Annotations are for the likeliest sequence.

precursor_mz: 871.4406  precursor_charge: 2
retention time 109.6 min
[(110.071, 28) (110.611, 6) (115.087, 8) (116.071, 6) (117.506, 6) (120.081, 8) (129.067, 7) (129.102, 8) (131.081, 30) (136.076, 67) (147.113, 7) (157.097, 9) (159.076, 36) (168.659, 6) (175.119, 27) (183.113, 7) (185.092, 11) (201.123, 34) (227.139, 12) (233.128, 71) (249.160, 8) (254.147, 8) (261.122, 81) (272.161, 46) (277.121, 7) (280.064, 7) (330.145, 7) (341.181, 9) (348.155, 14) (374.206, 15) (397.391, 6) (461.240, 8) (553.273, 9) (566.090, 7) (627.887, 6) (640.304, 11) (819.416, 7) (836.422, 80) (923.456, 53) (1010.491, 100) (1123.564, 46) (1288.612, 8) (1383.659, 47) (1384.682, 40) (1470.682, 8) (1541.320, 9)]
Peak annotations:
* 131.081 = a2
* 136.076 = imm(Y)
* 157.097 = internal SP-CO
* 159.076 = b2
* 175.119 = y1
* 183.113 = internal LS-H2O
* 185.092 = internal SP
* 201.123 = internal LS
* 233.128 = internal PY-CO
* 254.147 = b3-H2O
* 261.122 = internal PY
* 272.161 = b3
* 330.145 = internal SPY-H2O
* 341.181 = b4-H2O
* 348.155 = internal SPY
* 374.206 = internal PYL
* 461.240 = internal LSPY
* 553.273 = y4
* 640.304 = y5
* 819.416 = b8
* 836.422 = y7
* 923.456 = y8
* 1010.491 = y9
* 1123.564 = y10
Suggested sequence: SALSPYLSSPVSSYQR
Estimated confidence: almost certain
Other candidates: nothing close
Modifications: none | Molecular formula: C77H120N20O26 | Calculated mass: 1740.8683 Da | Precursor mass error: -0.9 ppm | Explained intensity: 76% | Cleavages seen: 9 of 15 | Observed mass: 1740.867 Da | Residues whose order the peaks leave open: S1-A2, S4-Y6, P10-V11, S13-Q15

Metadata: The sample is from Homo sapiens. Sample details: strain: HUVEC (primary human umbilical vein endothelial cells); material: endothelial cells; treatment: interleukin 1-beta; extract: nuclear protein fraction; method: label-free DDA, Q Exactive. The experiment used HCD for fragmentation.